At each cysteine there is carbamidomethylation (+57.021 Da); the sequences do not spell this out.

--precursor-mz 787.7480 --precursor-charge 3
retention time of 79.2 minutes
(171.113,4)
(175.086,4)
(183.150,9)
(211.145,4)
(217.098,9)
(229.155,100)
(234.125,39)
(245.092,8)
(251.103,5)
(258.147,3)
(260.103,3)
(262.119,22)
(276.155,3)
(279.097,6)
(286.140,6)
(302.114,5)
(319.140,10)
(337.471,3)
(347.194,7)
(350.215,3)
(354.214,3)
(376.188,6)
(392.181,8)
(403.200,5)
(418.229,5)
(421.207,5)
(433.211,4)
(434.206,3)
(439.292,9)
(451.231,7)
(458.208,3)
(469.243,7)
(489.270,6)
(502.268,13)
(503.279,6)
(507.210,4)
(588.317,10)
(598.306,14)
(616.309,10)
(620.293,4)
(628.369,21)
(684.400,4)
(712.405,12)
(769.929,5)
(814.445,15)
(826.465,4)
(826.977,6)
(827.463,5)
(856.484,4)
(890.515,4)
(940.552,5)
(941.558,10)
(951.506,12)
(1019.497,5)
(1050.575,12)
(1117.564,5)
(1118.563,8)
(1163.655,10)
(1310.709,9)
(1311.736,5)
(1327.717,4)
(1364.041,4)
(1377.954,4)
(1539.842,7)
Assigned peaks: 276.16: y2, 347.19: y3, 418.23: y4, 628.37: y6, 814.45: y7, 951.51: y8, 1050.58: y9, 1163.66: y10, 1310.71: y11, 712.41: y12^2, 769.93: y13^2, 826.47: y14^2, 262.12: b2, 319.14: b3, 258.15: y2-H2O, 245.09: b2-NH3, 302.11: b3-NH3, 234.13: a2, 286.14: int GLD, 376.19: int DLF, 392.18: int LDY, 433.21: int FGLD, 489.27: int IDLF, 507.21: int DYID
Match: NFGLDYIDLFLVHWPIAAEK (0.99)
Modified residues: none | Share of listed intensity explained: 42% | Backbone bonds with an ion: 14 of 19 | Residues whose order the peaks leave open: N1-F2, L4-Y6, P15-I16, E19-K20

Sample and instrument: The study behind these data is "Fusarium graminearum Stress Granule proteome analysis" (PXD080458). The origin of the sample is Fusarium graminearum. The sample: extract: stress granule-enriched fraction. The protease used was trypsin. Run on Q Exactive.